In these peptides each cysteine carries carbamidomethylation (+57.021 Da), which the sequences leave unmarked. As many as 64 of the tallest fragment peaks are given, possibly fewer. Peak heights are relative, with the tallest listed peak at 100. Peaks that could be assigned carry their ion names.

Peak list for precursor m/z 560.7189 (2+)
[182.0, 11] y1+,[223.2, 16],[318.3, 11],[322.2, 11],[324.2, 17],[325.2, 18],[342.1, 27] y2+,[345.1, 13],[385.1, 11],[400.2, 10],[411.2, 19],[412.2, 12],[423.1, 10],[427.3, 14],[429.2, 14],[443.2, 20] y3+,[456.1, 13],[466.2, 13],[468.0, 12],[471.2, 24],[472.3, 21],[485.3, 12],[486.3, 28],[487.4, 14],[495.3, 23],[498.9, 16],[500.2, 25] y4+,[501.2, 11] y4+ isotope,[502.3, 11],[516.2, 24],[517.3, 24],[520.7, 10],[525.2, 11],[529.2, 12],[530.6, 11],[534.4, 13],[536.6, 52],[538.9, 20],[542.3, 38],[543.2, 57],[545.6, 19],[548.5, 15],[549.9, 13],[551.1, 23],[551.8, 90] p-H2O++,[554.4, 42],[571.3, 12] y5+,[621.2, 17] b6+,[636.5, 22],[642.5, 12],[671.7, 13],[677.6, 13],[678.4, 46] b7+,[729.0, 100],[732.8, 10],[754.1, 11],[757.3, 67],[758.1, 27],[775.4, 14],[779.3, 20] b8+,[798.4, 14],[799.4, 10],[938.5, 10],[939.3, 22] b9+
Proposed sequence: VM[+15.9949]SDTAGTCY (prob. 0.70); IM[+15.9949]SDTGGTCY (prob. 0.30)
The fragments do not clearly separate these candidates.
Measured neutral mass: 1119.423 Da

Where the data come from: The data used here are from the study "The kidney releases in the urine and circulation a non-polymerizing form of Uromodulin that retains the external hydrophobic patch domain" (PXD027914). Sample species: Homo sapiens. enzyme=chymotrypsin. Ions fragmented via CID. Fragments were measured at unit resolution, so match them within 0.5 m/z.